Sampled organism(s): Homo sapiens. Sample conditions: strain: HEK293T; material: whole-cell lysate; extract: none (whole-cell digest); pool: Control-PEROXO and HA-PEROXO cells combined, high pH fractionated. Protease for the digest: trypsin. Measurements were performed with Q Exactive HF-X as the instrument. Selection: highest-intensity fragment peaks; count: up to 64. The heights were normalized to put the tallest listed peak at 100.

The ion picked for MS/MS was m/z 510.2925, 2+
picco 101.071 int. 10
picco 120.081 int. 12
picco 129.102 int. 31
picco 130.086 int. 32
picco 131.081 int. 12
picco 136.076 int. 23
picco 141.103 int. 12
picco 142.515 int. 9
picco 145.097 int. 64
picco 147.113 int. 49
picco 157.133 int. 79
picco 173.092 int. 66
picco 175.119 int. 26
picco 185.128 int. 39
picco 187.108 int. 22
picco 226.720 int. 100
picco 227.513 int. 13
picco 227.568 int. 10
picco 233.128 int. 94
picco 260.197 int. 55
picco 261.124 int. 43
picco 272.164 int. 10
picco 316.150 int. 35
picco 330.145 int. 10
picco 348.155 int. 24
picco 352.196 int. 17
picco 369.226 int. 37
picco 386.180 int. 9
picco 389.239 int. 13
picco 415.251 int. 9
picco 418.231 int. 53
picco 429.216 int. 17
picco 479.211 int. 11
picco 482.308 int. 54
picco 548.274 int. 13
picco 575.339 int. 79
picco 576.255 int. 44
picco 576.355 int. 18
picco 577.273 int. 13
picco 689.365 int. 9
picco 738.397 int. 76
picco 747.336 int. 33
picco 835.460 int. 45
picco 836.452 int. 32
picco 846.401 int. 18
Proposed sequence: IAPYSVEIK
Assignment confidence: near certain
Modifications: none | Formula: C48H78N10O14 | Calculated mass: 1018.5699 Da | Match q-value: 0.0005 | From protein: DNA-dependent protein kinase catalytic subunit (PRKDC, P78527) | Protein's organism: Homo sapiens | Neutral mass: 1018.570 Da | Order not fixed by the main ion series: I1-A2, S5-V6
Annotation: y1 (147.113); y2 (260.197); y3 (389.239); y5 (575.339); y6 (738.397); y7 (835.460); y7 2+ (418.231); b2 (185.128); y1-H2O (129.102); y1-NH3 (130.086); a2 (157.133); int SVE (316.150); int PYS-H2O (330.145); int PYS (348.155); int YSVE (479.211); imm Y (136.076)